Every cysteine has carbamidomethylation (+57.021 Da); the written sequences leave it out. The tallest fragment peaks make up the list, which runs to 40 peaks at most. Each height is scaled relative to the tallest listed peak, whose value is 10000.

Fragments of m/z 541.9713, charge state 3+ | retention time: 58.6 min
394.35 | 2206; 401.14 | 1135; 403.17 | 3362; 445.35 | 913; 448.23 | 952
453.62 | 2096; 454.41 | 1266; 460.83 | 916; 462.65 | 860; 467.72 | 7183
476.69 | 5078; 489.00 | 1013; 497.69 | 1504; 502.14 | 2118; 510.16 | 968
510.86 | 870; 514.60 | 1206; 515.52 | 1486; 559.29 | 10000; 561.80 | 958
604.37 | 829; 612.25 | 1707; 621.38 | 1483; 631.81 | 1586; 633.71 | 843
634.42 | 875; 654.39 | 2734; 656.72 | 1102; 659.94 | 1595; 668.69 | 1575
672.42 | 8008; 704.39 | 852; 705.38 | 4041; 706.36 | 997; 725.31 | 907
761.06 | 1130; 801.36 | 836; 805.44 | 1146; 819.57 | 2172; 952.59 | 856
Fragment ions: y(3) +IIR (401.14) | y(4) +T (502.14) | y(5) +G (559.29) | y(6) +L (672.42) | y(7) +F (819.57) | y(8)++ +T (460.83) | b(7) (704.39) | b(8) +T (805.44) | b(8)++ (403.17) | b(9) +F (952.59) | b(9)++ (476.69) | b(11)++ +LG (561.80) | b(12)++ +T (612.25) | b(13)++ +I (668.69) | b(14)++ +I (725.31) | y(6)-H2O (654.39) | b(8)-H2O++ (394.35) | b(9)-H2O++ (467.72) | b(13)-H2O++ (659.94)
Shortlist:
#1 GHVAPQNTFLGTIIR (firm)
Monoisotopic mass: 1622.8893 Da | Matched intensity: 67% | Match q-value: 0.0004 | Residues the ladder does not order: G1-N7

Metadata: Organisms in this study: Mus musculus and Rattus norvegicus. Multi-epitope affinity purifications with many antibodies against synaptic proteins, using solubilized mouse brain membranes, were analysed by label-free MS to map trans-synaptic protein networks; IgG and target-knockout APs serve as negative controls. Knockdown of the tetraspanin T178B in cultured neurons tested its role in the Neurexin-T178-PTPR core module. Sample conditions: material: brain membrane fraction; treatment: affinity purification with anti-TAFA1; method: Orbitrap Elite, CID top10. Protein cleavage by trypsin. Fragmentation was carried out by CID. Fragment masses are of low resolution, good to about 0.5 m/z.